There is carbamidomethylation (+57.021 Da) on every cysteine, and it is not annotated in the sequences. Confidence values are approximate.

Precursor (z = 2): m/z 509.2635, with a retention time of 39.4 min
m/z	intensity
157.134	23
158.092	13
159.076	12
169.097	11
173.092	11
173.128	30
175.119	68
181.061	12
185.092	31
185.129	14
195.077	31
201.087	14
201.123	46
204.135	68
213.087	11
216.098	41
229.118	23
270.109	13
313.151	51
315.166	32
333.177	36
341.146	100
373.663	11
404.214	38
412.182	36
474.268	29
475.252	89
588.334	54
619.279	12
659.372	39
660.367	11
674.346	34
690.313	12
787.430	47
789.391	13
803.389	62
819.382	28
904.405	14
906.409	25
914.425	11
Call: ETGAALAAEGK, probability 0.99
Modified residues: none
Intensity explained: 51%
Protein match: Copper-translocating P-type ATPase (SPO0794, Q5LVA8)
Position in protein: 595-605
Stretches of unproven order: E1-T2, G3-A4, G10-K11
Marked peaks: {"internal-AL-28": 157.134, "internal-TG": 159.076, "internal-AE-28": 173.092, "internal-AL": 185.129, "internal-AE": 201.087, "y2": 204.135, "b2-18": 213.087, "b3-18": 270.109, "y3-18": 315.166, "y3": 333.177, "b4-18": 341.146, "y4": 404.214, "b5-18": 412.182, "y5": 475.252, "y6": 588.334, "y7": 659.372, "y9": 787.430}

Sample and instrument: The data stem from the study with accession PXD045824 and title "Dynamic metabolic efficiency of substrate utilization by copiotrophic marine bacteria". The study covers Alteromonas macleodii and Ruegeria pomeroyi DSS-3. The sample: strain: DSS-3; material: cells; medium: acetate. The digestion used trypsin. The mass spectrometer was Orbitrap Fusion.